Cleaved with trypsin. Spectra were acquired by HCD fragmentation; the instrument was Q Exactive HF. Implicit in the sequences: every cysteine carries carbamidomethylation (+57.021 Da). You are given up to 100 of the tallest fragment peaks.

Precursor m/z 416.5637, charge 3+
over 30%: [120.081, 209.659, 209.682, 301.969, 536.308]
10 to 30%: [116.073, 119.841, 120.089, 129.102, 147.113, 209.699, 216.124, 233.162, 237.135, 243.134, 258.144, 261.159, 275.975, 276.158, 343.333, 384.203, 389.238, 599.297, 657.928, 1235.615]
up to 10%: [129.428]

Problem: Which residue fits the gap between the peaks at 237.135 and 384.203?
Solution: The step is 147.068; phenylalanine (F) has residue mass 147.068 and matches it.

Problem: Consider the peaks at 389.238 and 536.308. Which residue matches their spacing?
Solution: Difference 147.070, in line with phenylalanine (F) (residue mass 147.068).

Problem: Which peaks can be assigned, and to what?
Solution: 120.081 -> immonium F | 536.308 -> y4 | 389.238 -> y3 | 237.135 -> b2 | 258.144 -> y2-H2O | 384.203 -> b3 | 147.113 -> y1 | 599.297 -> b5 | 276.158 -> y2 | 243.134 -> int LE | 129.102 -> y1-H2O | 261.159 -> int LF

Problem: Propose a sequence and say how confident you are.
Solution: VHFSQLFLEK (prob. 99%)